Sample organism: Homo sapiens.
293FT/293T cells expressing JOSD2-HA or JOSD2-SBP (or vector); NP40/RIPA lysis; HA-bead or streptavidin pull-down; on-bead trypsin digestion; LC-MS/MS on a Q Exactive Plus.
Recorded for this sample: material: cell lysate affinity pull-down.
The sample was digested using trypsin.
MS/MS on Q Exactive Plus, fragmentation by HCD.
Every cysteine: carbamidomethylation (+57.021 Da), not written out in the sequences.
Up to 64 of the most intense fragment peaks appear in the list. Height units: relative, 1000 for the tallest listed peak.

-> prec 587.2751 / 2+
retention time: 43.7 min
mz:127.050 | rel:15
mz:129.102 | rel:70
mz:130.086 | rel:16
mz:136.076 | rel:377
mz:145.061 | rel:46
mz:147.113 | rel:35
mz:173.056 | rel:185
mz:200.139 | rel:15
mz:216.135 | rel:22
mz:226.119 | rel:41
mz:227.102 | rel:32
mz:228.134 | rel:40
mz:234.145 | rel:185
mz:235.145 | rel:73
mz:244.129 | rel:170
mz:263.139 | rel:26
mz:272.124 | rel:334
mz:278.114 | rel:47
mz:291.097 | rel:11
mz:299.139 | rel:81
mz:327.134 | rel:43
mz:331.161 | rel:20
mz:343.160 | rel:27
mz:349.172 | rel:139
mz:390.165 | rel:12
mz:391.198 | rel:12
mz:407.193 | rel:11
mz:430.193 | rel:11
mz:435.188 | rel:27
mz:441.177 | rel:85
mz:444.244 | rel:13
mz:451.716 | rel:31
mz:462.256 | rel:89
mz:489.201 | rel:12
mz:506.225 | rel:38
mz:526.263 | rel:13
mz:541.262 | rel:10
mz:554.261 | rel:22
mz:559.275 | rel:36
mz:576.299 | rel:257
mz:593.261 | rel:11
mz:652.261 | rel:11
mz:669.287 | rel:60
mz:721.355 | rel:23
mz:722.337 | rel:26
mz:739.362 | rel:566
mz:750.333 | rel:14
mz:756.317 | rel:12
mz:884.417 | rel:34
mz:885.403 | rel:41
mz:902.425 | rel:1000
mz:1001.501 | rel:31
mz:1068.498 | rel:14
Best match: DGVYYNLDSK (0.99)
Mass error: +0.6 ppm
Share of listed intensity explained: 94%
Backbone bonds with an ion: 8 of 9
Source protein: Josephin-2 (JOSD2, Q8TAC2)
Residues: 133-142
Measured neutral mass: 1172.536 Da
Cleavage: one end was not made by the enzyme
What each peak is: 129.102 -> y1-H2O, 130.086 -> y1-NH3, 136.076 -> Imm-Y, 145.061 -> a2, 147.113 -> y1, 173.056 -> b2, 200.139 -> int(NL-CO), 216.135 -> y2-H2O, 228.134 -> int(NL), 234.145 -> y2, 235.145 -> int(VY-CO), 244.129 -> a3, 263.139 -> int(VY), 272.124 -> b3, 278.114 -> int(YN), 299.139 -> int(YY-CO), 327.134 -> int(YY), 331.161 -> y3-H2O, 343.160 -> int(NLD), 349.172 -> y3, 391.198 -> int(YNL), 407.193 -> a4, 430.193 -> int(NLDS), 435.188 -> b4, 441.177 -> int(YYN), 444.244 -> y4-H2O, 451.716 -> y7++, 462.256 -> y4, 506.225 -> int(YNLD), 554.261 -> int(YYNL), 559.275 -> y5-NH3, 576.299 -> y5, 721.355 -> y6-H2O, 722.337 -> y6-NH3, 739.362 -> y6, 884.417 -> y7-H2O, 885.403 -> y7-NH3, 902.425 -> y7, 1001.501 -> y8